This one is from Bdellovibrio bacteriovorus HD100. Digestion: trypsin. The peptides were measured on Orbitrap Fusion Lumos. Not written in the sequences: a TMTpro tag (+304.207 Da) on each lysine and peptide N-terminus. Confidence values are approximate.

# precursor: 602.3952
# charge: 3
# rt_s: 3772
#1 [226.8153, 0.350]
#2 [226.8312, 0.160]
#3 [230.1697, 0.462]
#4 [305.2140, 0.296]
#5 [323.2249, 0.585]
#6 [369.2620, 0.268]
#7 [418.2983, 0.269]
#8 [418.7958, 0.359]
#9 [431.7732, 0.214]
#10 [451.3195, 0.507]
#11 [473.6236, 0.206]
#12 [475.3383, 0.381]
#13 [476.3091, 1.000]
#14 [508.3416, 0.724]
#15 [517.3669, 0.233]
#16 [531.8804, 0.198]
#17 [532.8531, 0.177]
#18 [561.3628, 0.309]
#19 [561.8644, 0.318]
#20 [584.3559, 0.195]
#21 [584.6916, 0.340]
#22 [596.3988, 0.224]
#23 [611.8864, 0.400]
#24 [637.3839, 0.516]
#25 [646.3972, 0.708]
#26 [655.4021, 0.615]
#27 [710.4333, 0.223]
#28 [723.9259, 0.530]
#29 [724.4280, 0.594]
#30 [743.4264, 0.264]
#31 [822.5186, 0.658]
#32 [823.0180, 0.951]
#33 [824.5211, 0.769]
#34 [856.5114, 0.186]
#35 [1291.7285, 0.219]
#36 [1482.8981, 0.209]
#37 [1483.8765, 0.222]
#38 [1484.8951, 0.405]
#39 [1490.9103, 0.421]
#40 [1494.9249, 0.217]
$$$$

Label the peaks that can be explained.
| m/z | ion |
|---|---|
| 451.3195 | y1 |
| 743.4264 | y3 |
| 856.5114 | y4 |
| 369.2620 | b1^2 |
| 418.7958 | b2^2 |
| 475.3383 | b3^2 |
| 531.8804 | b4^2 |
| 596.3988 | b5^2 |
| 305.2140 | tag ion |

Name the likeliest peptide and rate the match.
KVIIEYK
Est. probability: 99%

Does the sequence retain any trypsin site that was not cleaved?
1 left uncut: after K1.

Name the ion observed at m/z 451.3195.
The peak at m/z 451.3195 belongs to y1, i.e. the last residue (K), charge 1+.